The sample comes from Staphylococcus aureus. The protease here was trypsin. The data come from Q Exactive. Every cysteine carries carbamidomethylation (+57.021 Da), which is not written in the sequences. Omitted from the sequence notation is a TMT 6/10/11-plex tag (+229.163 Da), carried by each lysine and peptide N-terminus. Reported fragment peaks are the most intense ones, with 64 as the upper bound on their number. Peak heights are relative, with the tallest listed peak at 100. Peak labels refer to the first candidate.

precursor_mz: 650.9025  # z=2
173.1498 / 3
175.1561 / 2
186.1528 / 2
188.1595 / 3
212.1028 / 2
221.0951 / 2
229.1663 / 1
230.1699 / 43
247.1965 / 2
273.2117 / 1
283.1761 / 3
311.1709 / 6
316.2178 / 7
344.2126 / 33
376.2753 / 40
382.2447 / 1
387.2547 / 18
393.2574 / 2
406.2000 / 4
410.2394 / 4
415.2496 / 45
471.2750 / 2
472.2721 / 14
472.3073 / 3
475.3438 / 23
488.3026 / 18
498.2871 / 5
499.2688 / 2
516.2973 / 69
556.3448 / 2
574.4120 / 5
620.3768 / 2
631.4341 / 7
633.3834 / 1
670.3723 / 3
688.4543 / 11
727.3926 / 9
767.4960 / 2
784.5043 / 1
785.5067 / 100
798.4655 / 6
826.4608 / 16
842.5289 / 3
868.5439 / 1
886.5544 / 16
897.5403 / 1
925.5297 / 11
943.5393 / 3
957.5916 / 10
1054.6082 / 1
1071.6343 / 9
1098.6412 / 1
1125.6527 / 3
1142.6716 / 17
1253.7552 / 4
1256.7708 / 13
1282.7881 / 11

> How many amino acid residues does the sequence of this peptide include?
Its length is 9 residues.

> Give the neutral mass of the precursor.
1299.790 Da, which is the difference m/z − 1.00728 multiplied by 2.

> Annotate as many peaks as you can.
212.1028 = PGG internal | 230.1699 = tag ion | 311.1709 = PGGV internal | 316.2178 = y4 2+ | 344.2126 = b1 | 376.2753 = y1 | 387.2547 = a2 | 393.2574 = y6 2+ | 410.2394 = PGGVV internal | 415.2496 = b2 | 475.3438 = y2 | 488.3026 = a3 | 498.2871 = b3-H2O | 499.2688 = b3-NH3 | 516.2973 = b3 | 574.4120 = y3 | 631.4341 = y4 | 670.3723 = b5 | 688.4543 = y5 | 727.3926 = b6 | 785.5067 = y6 | 798.4655 = a7 | 826.4608 = b7 | 868.5439 = y7-H2O | 886.5544 = y7 | 897.5403 = a8 | 925.5297 = b8 | 957.5916 = y8

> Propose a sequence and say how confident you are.
#1 NATPGGVVK | 99%

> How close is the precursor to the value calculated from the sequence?
The error is -0.9 ppm, given a calculated m/z of 650.9031.

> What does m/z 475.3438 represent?
m/z 475.3438 is y2: the last 2 residues (VK), charge 1+.